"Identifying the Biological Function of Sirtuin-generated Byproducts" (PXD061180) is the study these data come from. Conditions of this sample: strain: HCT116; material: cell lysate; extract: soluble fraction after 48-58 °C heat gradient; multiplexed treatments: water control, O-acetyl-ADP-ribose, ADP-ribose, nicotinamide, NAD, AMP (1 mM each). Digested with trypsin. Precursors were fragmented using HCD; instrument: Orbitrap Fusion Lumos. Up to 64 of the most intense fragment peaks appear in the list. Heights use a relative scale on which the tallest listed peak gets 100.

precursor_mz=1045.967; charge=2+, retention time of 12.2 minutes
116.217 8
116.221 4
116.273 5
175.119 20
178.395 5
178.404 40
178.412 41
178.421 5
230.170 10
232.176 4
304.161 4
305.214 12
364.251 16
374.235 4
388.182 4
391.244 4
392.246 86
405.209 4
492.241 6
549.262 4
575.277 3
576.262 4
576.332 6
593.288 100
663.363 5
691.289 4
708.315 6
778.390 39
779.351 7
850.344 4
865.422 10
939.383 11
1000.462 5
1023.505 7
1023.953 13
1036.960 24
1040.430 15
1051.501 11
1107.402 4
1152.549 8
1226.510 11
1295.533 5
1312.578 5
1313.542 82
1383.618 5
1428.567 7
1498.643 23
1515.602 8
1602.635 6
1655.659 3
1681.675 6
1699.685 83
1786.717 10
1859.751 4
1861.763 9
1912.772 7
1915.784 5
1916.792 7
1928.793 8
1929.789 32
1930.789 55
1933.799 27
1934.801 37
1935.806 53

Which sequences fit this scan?
(tmtpro)-SPSSDSWTC(cam)ADTSTER
Assignment confidence: secure
Other candidates: none close

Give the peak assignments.
593.288: y5+
392.246: b1+
1699.685: y15+
1313.542: y11+
778.390: b5+
1036.960: parent-H2O++
1498.643: b11+
175.119: y1+
364.251: a1+
1040.430: y9+
305.214: whole tag
1051.501: b7+
939.383: y8+
1226.510: y10+
865.422: b6+
1515.602: y13+
1152.549: b8+
1428.567: y12+
779.351: y7+
1023.505: a7+
576.332: b3+
708.315: y6+
1602.635: y14+
1681.675: y15-H2O+
492.241: y4+
1312.578: b9+
1295.533: y11-H2O+
663.363: b4+
1383.618: b10+
850.344: y15++
576.262: y5-NH3+
388.182: y3-NH3+
405.209: y3+
304.161: y2+
691.289: y6-NH3+
575.277: y5-H2O+